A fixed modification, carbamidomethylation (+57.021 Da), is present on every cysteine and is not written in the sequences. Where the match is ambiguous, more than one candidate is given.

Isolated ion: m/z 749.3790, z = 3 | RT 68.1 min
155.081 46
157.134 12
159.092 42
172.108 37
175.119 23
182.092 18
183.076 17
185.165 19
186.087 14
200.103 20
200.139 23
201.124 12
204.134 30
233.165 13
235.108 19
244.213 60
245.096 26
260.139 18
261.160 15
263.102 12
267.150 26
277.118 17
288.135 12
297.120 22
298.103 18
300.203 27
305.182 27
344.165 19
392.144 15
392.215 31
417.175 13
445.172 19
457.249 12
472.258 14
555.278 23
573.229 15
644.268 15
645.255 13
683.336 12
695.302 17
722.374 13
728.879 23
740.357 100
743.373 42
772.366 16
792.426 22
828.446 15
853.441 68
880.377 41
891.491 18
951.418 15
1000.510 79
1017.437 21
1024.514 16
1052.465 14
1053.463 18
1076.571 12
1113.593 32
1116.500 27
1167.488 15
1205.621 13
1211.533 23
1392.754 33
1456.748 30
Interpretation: QADFEAKPM[Oxidation]VLFLGQYSTGK
Confidence: near certain, 99%
Not ruled out: none found
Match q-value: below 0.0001; Organism: Entamoeba histolytica; Neutral mass: 2245.115 Da
Identified fragments:
  740.357 y7
  1000.510 y9
  853.441 y8
  743.373 prec-H2O+++
  172.108 a2
  1392.754 y13-CH4SO
  1113.593 y10
  392.215 y4
  204.134 y2
  1456.748 y13
  305.182 y3
  1116.500 b10-NH3
  245.096 internal-PM[Oxidation]
  555.278 y5
  728.879 y13++
  200.139 internal-AK
  297.120 b3-H2O
  1017.437 b9-NH3
  200.103 b2
  445.172 b4-NH3
  344.165 internal-PM[Oxidation]V
  235.108 internal-DF-CO
  182.092 b2-H2O
  298.103 b3-NH3
  277.118 internal-FE
  183.076 b2-NH3
  772.366 b7-H2O
  573.229 b5-H2O
  644.268 b6-H2O
  828.446 y15++
  392.144 internal-DFE
  261.160 internal-LF
  186.087 internal-GQ
  472.258 internal-KPM[Oxidation]V
  645.255 b6-NH3
  233.165 internal-LF-CO
  683.336 y6
  457.249 internal-PM[Oxidation]VL
  263.102 internal-DF

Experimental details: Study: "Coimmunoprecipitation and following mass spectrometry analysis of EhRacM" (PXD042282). Derived from Entamoeba histolytica HM-1:IMSS. The sample: strain: HM-1:IMSS; material: trophozoites; genotype: HA-EhRacM overexpression; treatment: DSP crosslinking; medium: BIS medium; extract: anti-HA co-immunoprecipitation eluate. Cleavage enzyme: trypsin. Spectra from Orbitrap Fusion Lumos.